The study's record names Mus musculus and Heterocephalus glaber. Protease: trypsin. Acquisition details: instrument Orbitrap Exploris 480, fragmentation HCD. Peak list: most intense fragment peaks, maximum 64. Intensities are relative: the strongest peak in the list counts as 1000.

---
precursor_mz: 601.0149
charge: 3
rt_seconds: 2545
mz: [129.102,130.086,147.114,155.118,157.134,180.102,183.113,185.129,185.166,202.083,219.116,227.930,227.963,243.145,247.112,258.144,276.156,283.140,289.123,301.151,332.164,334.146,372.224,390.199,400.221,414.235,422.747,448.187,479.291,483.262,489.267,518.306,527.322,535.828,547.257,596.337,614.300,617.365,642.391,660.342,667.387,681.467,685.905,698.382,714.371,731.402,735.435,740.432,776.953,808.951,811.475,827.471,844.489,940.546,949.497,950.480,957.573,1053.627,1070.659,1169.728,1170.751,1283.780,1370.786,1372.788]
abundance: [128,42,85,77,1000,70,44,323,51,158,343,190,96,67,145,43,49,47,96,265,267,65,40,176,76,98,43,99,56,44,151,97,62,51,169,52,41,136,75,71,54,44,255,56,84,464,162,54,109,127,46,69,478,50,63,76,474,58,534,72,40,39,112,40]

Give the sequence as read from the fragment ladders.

A precursor at m/z 601.0149 with charge 3+ means a neutral mass of 1800.023 Da.

y ions read from the C-terminal end; the starting point is water plus a proton (19.018):
y1 147.114: +128.096 = K
y2 276.156: +129.042 = E
y3 390.199: +114.043 = N
y4 489.267: +99.068 = V
y5 617.365: +128.098 = K
y6 731.402: +114.037 = N
y7 844.489: +113.087 = L/I
y8 957.573: +113.084 = L/I
y9 1070.659: +113.086 = L/I
y10 1169.728: +99.069 = V
y11 1283.780: +114.052 = N
Beyond the last y ion, up to the whole peptide (MH+): 517.25 = a stretch that the mass alone does not identify

The b ladder begins at 1.007 (a proton) and is read from the N-terminus:
b2 185.129: +184.122 = a gap consistent with A + L/I
b3 332.164: +147.035 = M(+15.99)

b 332.164 plus y 1283.780 differs from the neutral mass plus two protons by 186.09 = a gap consistent with W, or S + V

These singly charged ions give only part of the sequence: (184.122 Da)M[Oxidation](186.09 Da)NVLLLNKVNEK. L is written for L/I.

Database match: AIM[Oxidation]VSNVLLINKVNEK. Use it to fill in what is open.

AI weighs 184.121, for the gap of 184.122.
VS weighs 186.100, for the gap of 186.09.
The peptide's calculated mass is 1800.018 Da.

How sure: 0.99
Annotation: 147.114 (y1 +K), 276.156 (y2 +E), 390.199 (y3 +N), 489.267 (y4 +V), 617.365 (y5 +K), 731.402 (y6 +N), 844.489 (y7 +I), 422.747 (y7++), 957.573 (y8 +L), 479.291 (y8++), 1070.659 (y9 +L), 535.828 (y9++), 1169.728 (y10 +V), 1283.780 (y11 +N), 642.391 (y11++), 1370.786 (y12 +S), 685.905 (y12++), 735.435 (y13++ +V), 808.951 (y14++ +M[Oxidation]), 185.129 (b2 +AI), 332.164 (b3 +M[Oxidation]), 129.102 (y1-H2O), 130.086 (y1-NH3), 258.144 (y2-H2O), 714.371 (y6-NH3), 827.471 (y7-NH3), 414.235 (y7-NH3++), 940.546 (y8-NH3), 1053.627 (y9-NH3), 527.322 (y9-NH3++), 776.953 (y14-CH4SO++), 614.300 (b6-H2O), 157.134 (a2), 202.083 (int. SN), 219.116 (int. M[Oxidation]V-CO), 243.145 (int. NK), 247.112 (int. M[Oxidation]V), 283.140 (int. VSN-H2O), 301.151 (int. VSN), 334.146 (int. M[Oxidation]VS), 400.221 (int. VSNV), 448.187 (int. M[Oxidation]VSN)